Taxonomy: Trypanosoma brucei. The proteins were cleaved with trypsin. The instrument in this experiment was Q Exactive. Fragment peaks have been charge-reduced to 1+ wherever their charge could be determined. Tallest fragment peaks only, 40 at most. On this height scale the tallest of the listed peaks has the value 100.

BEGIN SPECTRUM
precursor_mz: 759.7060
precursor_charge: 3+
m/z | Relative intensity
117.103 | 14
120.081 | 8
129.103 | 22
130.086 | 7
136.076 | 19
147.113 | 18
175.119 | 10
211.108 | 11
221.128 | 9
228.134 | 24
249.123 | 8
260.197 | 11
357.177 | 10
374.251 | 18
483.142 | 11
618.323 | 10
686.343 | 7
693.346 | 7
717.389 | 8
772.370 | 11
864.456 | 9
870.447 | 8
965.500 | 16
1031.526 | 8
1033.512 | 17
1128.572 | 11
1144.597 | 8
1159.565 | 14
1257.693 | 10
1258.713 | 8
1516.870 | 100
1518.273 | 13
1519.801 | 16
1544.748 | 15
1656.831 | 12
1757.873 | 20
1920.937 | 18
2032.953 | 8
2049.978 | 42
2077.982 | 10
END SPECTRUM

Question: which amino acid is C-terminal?
K, that is, lysine.

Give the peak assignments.
y17+ (2049.978) | b2+ (228.134) | y1-H2O+ (129.103) | y15+ (1757.873) | imm(Y) (136.076) | y1+ (147.113) | y3+ (374.251) | y16+ (1920.937) | y8+ (965.500) | y14+ (1656.831) | y13++ (772.370) | y9+ (1128.572) | b2-NH3+ (211.108) | b3+ (357.177) | y5+ (618.323) | y7+ (864.456) | internal-TF-CO (221.128) | imm(F) (120.081) | y17-NH3+ (2032.953) | internal-TF (249.123) | y6+ (717.389) | y11++ (686.343) | y1-NH3+ (130.086)

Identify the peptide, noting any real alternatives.
VQEYTLGDDKYTFVEDARK
Confidence in the match: very high
Alternatives: nothing close